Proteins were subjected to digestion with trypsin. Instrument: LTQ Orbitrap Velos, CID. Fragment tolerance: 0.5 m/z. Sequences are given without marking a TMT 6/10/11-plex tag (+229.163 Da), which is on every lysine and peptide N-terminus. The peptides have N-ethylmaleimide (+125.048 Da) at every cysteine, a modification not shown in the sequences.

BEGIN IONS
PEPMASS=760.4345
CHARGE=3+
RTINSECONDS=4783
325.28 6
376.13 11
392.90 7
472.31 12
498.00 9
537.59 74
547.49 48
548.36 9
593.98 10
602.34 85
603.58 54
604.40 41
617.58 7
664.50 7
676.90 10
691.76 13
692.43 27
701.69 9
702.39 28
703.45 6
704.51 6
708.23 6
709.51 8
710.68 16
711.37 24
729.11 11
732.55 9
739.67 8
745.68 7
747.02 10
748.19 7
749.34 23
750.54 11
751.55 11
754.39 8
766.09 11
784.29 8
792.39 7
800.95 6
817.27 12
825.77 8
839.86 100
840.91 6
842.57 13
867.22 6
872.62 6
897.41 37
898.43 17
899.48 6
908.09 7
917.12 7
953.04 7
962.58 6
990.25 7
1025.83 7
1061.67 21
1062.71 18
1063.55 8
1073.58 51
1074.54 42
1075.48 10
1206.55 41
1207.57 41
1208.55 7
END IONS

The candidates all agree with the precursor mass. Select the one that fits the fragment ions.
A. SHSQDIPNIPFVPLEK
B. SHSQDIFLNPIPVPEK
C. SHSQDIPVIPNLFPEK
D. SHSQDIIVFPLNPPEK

Select C (SHSQDIPVIPNLFPEK).

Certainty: almost certain
Peak assignments: 839.86 b13++ | 602.34 y3 | 1073.58 y7 | 547.49 b8++ | 1074.54 y7 isotope | 1206.55 b9 | 897.41 b6 | 749.34 y4 | 898.43 b6 isotope | 691.76 y10++ | 376.13 y1 | 766.09 b12++ | 593.98 y8++ | 498.00 b7++ | 754.39 parent-H2O+++ | 709.51 b11++ | 784.29 b5